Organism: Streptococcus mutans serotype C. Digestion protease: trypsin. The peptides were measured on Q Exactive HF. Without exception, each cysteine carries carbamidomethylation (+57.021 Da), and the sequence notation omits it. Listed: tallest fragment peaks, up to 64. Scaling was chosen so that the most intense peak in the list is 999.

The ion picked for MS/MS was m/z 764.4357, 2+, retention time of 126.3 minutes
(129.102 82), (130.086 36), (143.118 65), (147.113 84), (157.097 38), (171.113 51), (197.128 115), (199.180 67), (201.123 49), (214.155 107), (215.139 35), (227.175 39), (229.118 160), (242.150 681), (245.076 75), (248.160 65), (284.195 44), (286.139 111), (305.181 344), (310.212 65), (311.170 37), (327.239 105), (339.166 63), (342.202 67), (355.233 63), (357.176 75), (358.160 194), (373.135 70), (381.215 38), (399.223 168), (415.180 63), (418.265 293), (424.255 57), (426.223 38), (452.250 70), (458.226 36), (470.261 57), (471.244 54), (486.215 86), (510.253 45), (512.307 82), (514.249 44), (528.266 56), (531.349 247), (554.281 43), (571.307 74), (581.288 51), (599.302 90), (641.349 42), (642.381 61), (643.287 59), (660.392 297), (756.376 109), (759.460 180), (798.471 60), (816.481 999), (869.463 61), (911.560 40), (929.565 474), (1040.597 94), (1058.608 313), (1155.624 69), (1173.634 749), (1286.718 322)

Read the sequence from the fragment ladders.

Taking the precursor at m/z 764.4357 with its charge of 2+, we get a neutral mass of 1526.857 Da.

Beginning at water plus a proton (19.018), read the y ions from the C-terminus:
y1 147.113: +128.095 = K
y2 248.160: +101.047 = T
y3 305.181: +57.021 = G
y4 418.265: +113.084 = L/I
y5 531.349: +113.084 = L/I
y6 660.392: +129.043 = E
y7 759.460: +99.068 = V
y8 816.481: +57.021 = G
y9 929.565: +113.084 = L/I
y10 1058.608: +129.043 = E
y11 1173.634: +115.026 = D
y12 1286.718: +113.084 = L/I
MH+ minus the last y ion: 241.15 = a mass that would fit L/I + Q

b series, read from the N-terminus, starting from a proton (1.007):
b? 242.150: +241.143 = a mass that would fit L/I + Q
b? 355.233: +113.083 = L/I
b? 470.261: +115.028 = D
b? 599.302: +129.041 = E

Sequence with mass gaps: <gap 241.143>LDELGVELLGTK. L is written for L/I.

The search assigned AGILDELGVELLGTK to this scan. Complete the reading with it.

AGI weighs 241.143, for the gap of 241.143.
Whole peptide: calculated 1526.856 Da, measured 1526.857.

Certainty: 0.99
Ion assignments:
129.102	y(1)-H2O
130.086	y(1)-NH3
143.118	GI-CO internal
147.113	y(1)
157.097	GV internal
171.113	GI internal
199.180	IL-CO internal
201.123	LD-CO internal
214.155	a(3)
227.175	IL internal
229.118	LD internal
242.150	b(3)
245.076	DE internal
248.160	y(2)
284.195	GIL internal
286.139	GVE internal
305.181	y(3)
327.239	a(4)
342.202	ILD internal
355.233	b(4)
358.160	LDE internal
399.223	GILD internal
415.180	DELG internal
418.265	y(4)
452.250	b(5)-H2O
470.261	b(5)
471.244	ILDE internal
531.349	y(5)
571.307	a(6)
581.288	b(6)-H2O
599.302	b(6)
642.381	y(6)-H2O
660.392	y(6)
759.460	y(7)
798.471	y(8)-H2O
816.481	y(8)
911.560	y(9)-H2O
929.565	y(9)
1040.597	y(10)-H2O
1058.608	y(10)
1155.624	y(11)-H2O
1173.634	y(11)
1286.718	y(12)